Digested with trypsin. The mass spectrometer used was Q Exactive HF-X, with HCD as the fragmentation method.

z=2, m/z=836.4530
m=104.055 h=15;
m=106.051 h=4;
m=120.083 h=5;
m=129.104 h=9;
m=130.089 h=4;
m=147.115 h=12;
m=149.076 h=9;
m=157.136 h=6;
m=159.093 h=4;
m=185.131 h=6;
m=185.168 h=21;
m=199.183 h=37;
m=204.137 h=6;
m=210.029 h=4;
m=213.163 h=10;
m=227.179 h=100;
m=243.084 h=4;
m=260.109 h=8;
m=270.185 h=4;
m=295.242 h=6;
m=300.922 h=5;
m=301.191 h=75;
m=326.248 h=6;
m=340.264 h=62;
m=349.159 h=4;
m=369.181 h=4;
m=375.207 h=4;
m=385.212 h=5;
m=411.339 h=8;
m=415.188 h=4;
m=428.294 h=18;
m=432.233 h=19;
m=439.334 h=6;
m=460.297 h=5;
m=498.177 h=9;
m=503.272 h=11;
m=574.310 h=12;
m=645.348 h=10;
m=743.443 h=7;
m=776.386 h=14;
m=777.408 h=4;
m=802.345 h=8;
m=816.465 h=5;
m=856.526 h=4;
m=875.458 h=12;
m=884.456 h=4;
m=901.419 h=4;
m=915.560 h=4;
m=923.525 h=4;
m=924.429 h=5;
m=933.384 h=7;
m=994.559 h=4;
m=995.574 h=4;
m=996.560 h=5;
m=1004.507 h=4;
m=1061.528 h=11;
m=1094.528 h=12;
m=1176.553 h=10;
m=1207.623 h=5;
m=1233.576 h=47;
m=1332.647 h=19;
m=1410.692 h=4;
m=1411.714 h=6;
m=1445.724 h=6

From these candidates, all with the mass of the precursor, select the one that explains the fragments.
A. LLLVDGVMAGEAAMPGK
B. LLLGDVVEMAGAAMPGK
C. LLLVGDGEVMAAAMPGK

Answer C: LLLVGDGEVMAAAMPGK. b and y ions that find a matching peak: 13 for A, 11 for B and 18 for C.

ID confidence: high
What each peak is:
104.055 Imm-M
129.104 y1-H2O
130.089 y1-NH3
147.115 y1
185.168 int(LV-CO)
199.183 a2
204.137 y2
213.163 int(LV)
227.179 b2
270.185 int(LVG)
301.191 y3
326.248 int(LLV)
340.264 b3
385.212 int(LVGD)
411.339 a4
432.233 y4
439.334 b4
503.272 y5
574.310 y6
645.348 y7
776.386 y8
875.458 y9
1004.507 y10
1061.528 y11
1176.553 y12
1233.576 y13
1332.647 y14
1445.724 y15